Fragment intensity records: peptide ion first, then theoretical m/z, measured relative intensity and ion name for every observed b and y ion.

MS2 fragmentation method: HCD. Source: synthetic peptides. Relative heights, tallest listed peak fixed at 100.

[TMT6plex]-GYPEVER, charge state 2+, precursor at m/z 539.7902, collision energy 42
```text
175.119; 100 [y1]
287.192; 30 [b1]
304.162; 6 [y2]
315.166; 1 [y5 2+]
403.230; 30 [y3]
450.255; 83 [b2]
532.273; 3 [y4]
547.308; 4 [b3]
629.325; 30 [y5]
676.350; 100 [b4]
775.419; 22 [b5]
792.389; 6 [y6]
904.461; 16 [b6]
```

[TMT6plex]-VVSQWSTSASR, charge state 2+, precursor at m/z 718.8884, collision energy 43
```text
175.119; 79 [y1]
262.151; 10 [y2]
329.239; 100 [b1]
333.188; 9 [y3]
420.220; 15 [y4]
428.307; 42 [b2]
515.339; 26 [b3]
521.268; 8 [y5]
608.300; 12 [y6]
643.398; 61 [b4]
794.379; 15 [y7]
829.477; 13 [b5]
916.509; 8 [b6]
922.438; 7 [y8]
1009.470; 24 [y9]
1017.557; 3 [b7]
1104.589; 2 [b8]
1108.538; 27 [y10]
```

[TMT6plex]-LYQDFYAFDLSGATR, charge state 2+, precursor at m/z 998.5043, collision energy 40
```text
175.119; 55 [y1]
276.167; 6 [y2]
343.254; 100 [b1]
347.204; 4 [y3]
404.225; 10 [y4]
491.257; 9 [y5]
506.318; 26 [b2]
604.341; 73 [y6]
634.376; 12 [b3]
719.368; 6 [y7]
749.403; 60 [b4]
866.437; 5 [y8]
896.472; 23 [b5]
937.474; 6 [y9]
1059.535; 11 [b6]
1100.537; 6 [y10]
1130.572; 8 [b7]
1247.605; 17 [y11]
1277.640; 2 [b8]
1362.632; 4 [y12]
1392.667; 4 [b9]
1490.691; 3 [y13]
1653.754; 2 [y14]
```

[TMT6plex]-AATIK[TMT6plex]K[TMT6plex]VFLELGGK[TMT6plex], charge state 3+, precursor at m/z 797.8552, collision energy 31
```text
301.207; 20 [b1]
372.244; 9 [b2]
376.276; 28 [y1]
433.297; 14 [y2]
473.292; 5 [b3]
490.319; 57 [y3]
586.376; 5 [b4]
603.403; 49 [y4]
650.950; 38 [b6 2+]
700.484; 100 [b7 2+]
724.966; 9 [y9 2+]
732.445; 37 [y5]
774.018; 65 [b8 2+]
830.560; 51 [b9 2+]
845.529; 27 [y6]
895.081; 68 [b10 2+]
903.595; 16 [y10 2+]
951.623; 39 [b11 2+]
980.134; 9 [b12 2+]
992.598; 32 [y7]
1010.661; 10 [y12 2+]
1046.179; 23 [y13 2+]
1091.666; 8 [y8]
```

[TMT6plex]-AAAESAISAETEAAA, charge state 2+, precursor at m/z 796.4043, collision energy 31
```text
161.092; 4 [y2]
232.129; 3 [y3]
301.207; 1 [b1]
361.172; 2 [y4]
372.244; 2 [b2]
443.282; 4 [b3]
572.324; 10 [b4]
659.356; 12 [b5]
730.393; 67 [b6]
843.477; 100 [b7]
930.509; 38 [b8]
1001.547; 18 [b9]
1130.589; 24 [b10]
1231.637; 4 [b11]
1360.679; 3 [b12]
```

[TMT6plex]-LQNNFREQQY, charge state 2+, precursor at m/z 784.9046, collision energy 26
```text
310.140; 11 [y2]
343.254; 57 [b1]
438.198; 6 [y3]
471.313; 27 [b2]
501.788; 16 [b6 2+]
566.309; 29 [b7 2+]
585.356; 17 [b3]
630.338; 27 [b8 2+]
694.368; 100 [b9 2+]
699.399; 27 [b4]
723.342; 12 [y5]
846.467; 25 [b5]
870.410; 14 [y6]
984.453; 17 [y7]
1098.496; 25 [y8]
1131.611; 7 [b7]
1226.555; 67 [y9]
1259.669; 7 [b8]
1387.728; 7 [b9]
```

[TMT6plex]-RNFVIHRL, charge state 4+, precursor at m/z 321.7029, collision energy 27
```text
193.639; 5 [b1 2+]
213.135; 17 [y3 2+]
250.661; 46 [b2 2+]
269.677; 6 [y4 2+]
288.203; 27 [y2]
319.211; 2 [y5 2+]
324.195; 96 [b3 2+]
332.870; 2 [b6 3+]
373.729; 68 [b4 2+]
384.903; 2 [b7 3+]
425.262; 100 [y3]
430.271; 16 [b5 2+]
498.801; 2 [b6 2+]
500.314; 1 [b2]
538.346; 24 [y4]
637.414; 2 [y5]
647.383; 5 [b3]
746.451; 4 [b4]
```

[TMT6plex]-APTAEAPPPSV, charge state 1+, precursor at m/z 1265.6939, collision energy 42
```text
205.118; 11 [y2]
301.207; 94 [b1]
302.171; 52 [y3]
398.260; 7 [b2]
399.224; 100 [y4]
496.277; 11 [y5]
499.308; 32 [b3]
570.345; 41 [b4]
699.387; 65 [b5]
770.425; 8 [b6]
867.477; 1 [b7]
```

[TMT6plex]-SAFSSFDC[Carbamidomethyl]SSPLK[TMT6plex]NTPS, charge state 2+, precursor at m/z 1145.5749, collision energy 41
```text
203.103; 19 [y2]
317.202; 86 [b1]
388.239; 100 [b2]
535.308; 72 [b3]
622.340; 53 [b4]
709.372; 37 [b5]
775.451; 19 [y5]
856.440; 14 [b6]
936.982; 12 [b13 2+]
971.467; 57 [b7]
985.588; 16 [y7]
994.003; 6 [b14 2+]
1072.620; 7 [y8]
1218.530; 10 [b9]
1305.562; 11 [b10]
1515.699; 5 [b12]
```

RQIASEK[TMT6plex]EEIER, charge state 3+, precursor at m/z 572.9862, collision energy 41
```text
175.119; 100 [y1]
285.167; 8 [b2]
304.162; 6 [y2]
398.251; 7 [b3]
417.246; 19 [y3]
469.288; 9 [b4]
516.798; 6 [y6 2+]
521.814; 12 [b7 2+]
546.288; 13 [y4]
556.320; 6 [b5]
586.335; 28 [b8 2+]
624.835; 4 [y8 2+]
650.857; 56 [b9 2+]
660.354; 13 [y9 2+]
675.331; 4 [y5]
685.363; 18 [b6]
707.399; 9 [b10 2+]
716.896; 20 [y10 2+]
780.925; 56 [y11 2+]
```

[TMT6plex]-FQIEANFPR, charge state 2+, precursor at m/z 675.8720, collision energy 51
```text
175.119; 35 [y1]
272.172; 28 [y2]
377.239; 53 [b1]
419.240; 6 [y3]
505.297; 100 [b2]
533.283; 3 [y4]
604.320; 10 [y5]
618.381; 30 [b3]
733.363; 2 [y6]
747.424; 39 [b4]
818.461; 8 [b5]
846.447; 2 [y7]
932.504; 3 [b6]
```

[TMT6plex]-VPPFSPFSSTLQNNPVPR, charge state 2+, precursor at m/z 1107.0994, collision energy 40
```text
175.119; 18 [y1]
272.172; 33 [y2]
329.239; 100 [b1]
426.291; 6 [b2]
468.293; 46 [y4]
582.336; 12 [y5]
670.413; 6 [b4]
696.379; 11 [y6]
728.881; 4 [y13 2+]
757.445; 7 [b5]
824.437; 15 [y7]
894.457; 3 [y16 2+]
937.521; 16 [y8]
942.984; 18 [y17 2+]
1038.569; 13 [y9]
1088.598; 4 [b8]
1125.601; 24 [y10]
1212.633; 36 [y11]
1359.702; 23 [y12]
1456.754; 73 [y13]
1543.786; 31 [y14]
1690.855; 18 [y15]
1787.907; 20 [y16]
1884.960; 42 [y17]
```

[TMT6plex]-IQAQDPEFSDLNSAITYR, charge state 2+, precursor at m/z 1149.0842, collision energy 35
```text
175.119; 10 [y1]
338.182; 3 [y2]
343.254; 31 [b1]
439.230; 6 [y3]
471.313; 31 [b2]
542.350; 15 [b3]
552.314; 3 [y4]
623.351; 3 [y5]
670.409; 15 [b4]
710.383; 5 [y6]
785.435; 79 [b5]
824.426; 4 [y7]
882.488; 1 [b6]
937.510; 37 [y8]
1011.531; 10 [b7]
1052.537; 4 [y9]
1139.569; 6 [y10]
1158.599; 5 [b8]
1245.631; 2 [b9]
1286.638; 11 [y11]
1360.658; 9 [b10]
1415.680; 2 [y12]
1473.742; 2 [b11]
1512.733; 100 [y13]
1587.785; 1 [b12]
1627.760; 6 [y14]
1745.854; 1 [b14]
1755.818; 3 [y15]
1826.856; 5 [y16]
1954.914; 3 [y17]
```